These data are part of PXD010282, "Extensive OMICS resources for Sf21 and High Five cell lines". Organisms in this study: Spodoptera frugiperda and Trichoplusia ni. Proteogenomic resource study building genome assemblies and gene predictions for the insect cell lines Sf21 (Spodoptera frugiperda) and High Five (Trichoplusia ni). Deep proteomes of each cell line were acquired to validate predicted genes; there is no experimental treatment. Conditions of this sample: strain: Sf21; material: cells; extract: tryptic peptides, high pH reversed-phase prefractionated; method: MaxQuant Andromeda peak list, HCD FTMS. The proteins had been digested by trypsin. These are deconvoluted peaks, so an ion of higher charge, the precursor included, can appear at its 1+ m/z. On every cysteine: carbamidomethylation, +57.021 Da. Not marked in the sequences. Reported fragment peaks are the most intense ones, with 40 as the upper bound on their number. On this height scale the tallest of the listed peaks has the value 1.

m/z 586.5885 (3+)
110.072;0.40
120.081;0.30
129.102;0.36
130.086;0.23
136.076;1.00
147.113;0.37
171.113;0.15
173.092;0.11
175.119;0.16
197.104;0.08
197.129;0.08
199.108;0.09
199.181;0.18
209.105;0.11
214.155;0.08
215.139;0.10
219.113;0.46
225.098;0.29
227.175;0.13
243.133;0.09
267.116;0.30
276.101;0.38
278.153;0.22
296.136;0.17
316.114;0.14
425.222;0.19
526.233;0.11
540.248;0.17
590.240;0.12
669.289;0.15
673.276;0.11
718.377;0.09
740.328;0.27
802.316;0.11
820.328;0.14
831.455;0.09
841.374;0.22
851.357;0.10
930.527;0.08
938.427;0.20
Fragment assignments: 110.072 [immonium H]; 120.081 [immonium F]; 129.102 [y1-H2O]; 130.086 [y1-NH3]; 136.076 [immonium Y]; 147.113 [y1]; 171.113 [internal PT-CO]; 173.092 [internal AT]; 197.104 [internal SH-CO]; 199.108 [internal PT]; 209.105 [internal HA]; 225.098 [internal SH]; 267.116 [a2]; 278.153 [y2]; 296.136 [internal SHA]; 316.114 [internal AED]; 425.222 [y3]; 540.248 [y4]; 590.240 [b5]; 669.289 [y5]; 673.276 [b6-H2O]; 740.328 [y6]; 802.316 [b7-H2O]; 820.328 [b7]; 841.374 [y7]; 938.427 [y8]
What it could be: {"YMSHATEPTAEDFMK": "99%"}
Mods: none
Molecular formula: C76H112N18O26S2
Monoisotopic mass: 1756.7437 Da
Error: +0.0 ppm
Share of listed intensity explained: 74%
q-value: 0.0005
Protein match: TELO2-interacting protein 1 homolog isoform X1 (LOC118269859, A0A9R0ED42)
Measured neutral mass: 1756.744 Da